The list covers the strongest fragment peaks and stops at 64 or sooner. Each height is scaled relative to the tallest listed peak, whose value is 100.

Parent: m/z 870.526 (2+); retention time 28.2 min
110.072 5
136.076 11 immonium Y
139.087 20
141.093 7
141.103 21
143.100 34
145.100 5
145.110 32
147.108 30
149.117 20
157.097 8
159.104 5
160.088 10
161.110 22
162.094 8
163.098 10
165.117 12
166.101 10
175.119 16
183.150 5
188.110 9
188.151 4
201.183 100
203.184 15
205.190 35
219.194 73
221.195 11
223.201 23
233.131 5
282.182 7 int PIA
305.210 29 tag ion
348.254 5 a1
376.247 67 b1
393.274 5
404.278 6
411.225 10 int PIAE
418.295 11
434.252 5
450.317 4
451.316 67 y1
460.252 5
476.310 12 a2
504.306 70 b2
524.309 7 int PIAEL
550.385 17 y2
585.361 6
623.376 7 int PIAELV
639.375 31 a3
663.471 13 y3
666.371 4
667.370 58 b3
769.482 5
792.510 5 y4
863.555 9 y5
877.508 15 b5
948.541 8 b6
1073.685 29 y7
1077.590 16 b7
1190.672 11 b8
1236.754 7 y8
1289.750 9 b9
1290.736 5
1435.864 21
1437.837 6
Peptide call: (itraq8)-AQYPIAELVK(itraq8), very high
Modified residues: an iTRAQ 8-plex tag on the N-terminus and an iTRAQ 8-plex tag on K10
Molecular formula: C67[13C]14H134N18[15N]2O21
Monoisotopic mass: 1739.0443 Da
Matched intensity: 45%
Bond coverage: 8 of 9
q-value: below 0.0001
Precursor neutral mass: 1739.037 Da

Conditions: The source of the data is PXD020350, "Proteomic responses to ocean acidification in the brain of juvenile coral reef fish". In terms of species, the sample is from Acanthochromis polyacanthus. Sample conditions: material: whole brain; time: juvenile, 5 weeks old; extract: protein, tryptic peptides, SCX fractionated; mixed channels: control and elevated CO2 (short-term, long-term, inter-generational) for sensitive and tolerant parental phenotypes. Digestion of the proteins employed trypsin. Mass spectrometer: Q Exactive HF.